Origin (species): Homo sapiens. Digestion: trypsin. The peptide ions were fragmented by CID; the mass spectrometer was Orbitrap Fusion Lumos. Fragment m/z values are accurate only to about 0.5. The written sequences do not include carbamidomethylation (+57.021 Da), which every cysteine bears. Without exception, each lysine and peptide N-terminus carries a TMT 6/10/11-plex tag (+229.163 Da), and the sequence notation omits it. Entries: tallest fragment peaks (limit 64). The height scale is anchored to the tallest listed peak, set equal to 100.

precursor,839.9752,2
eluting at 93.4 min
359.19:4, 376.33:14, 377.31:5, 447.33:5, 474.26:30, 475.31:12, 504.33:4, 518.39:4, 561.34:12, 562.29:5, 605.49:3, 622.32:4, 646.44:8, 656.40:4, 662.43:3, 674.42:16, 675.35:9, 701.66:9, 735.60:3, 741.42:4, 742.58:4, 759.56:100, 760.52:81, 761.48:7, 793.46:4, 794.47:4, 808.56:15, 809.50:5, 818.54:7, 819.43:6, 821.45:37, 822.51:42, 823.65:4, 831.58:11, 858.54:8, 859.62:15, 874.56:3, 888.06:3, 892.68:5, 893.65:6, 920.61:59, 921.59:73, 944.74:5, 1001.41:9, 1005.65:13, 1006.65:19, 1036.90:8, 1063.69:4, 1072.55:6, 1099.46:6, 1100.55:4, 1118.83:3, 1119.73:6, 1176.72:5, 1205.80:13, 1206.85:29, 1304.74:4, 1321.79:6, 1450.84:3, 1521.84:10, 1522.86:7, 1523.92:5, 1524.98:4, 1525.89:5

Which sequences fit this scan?
EDSIFVPGTQK
P(correct): 0.99

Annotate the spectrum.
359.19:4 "b1", 376.33:14 "y1", 377.31:5 "y1 M+1", 447.33:5 "?", 474.26:30 "b2", 475.31:12 "b2 M+1", 504.33:4 "y2", 518.39:4 "?", 561.34:12 "b3", 562.29:5 "b3 M+1", 605.49:3 "y3", 622.32:4 "?", 646.44:8 "a4", 656.40:4 "b4-H2O", 662.43:3 "y4", 674.42:16 "b4", 675.35:9 "b4 M+1", 701.66:9 "?", 735.60:3 "?", 741.42:4 "y5-H2O", 742.58:4 "?", 759.56:100 "y5", 760.52:81 "?", 761.48:7 "?", 793.46:4 "a5", 794.47:4 "?", 808.56:15 "?", 809.50:5 "?", 818.54:7 "?", 819.43:6 "?", 821.45:37 "b5", 822.51:42 "?", 823.65:4 "?", 831.58:11 "?", 858.54:8 "y6", 859.62:15 "?", 874.56:3 "?", 888.06:3 "?", 892.68:5 "?", 893.65:6 "?", 920.61:59 "b6", 921.59:73 "?", 944.74:5 "?", 1001.41:9 "?", 1005.65:13 "y7", 1006.65:19 "?", 1036.90:8 "?", 1063.69:4 "?", 1072.55:6 "?", 1099.46:6 "?", 1100.55:4 "?", 1118.83:3 "y8", 1119.73:6 "?", 1176.72:5 "?", 1205.80:13 "y9", 1206.85:29 "?", 1304.74:4 "?", 1321.79:6 "?", 1450.84:3 "?", 1521.84:10 "?", 1522.86:7 "?", 1523.92:5 "?", 1524.98:4 "?", 1525.89:5 "?"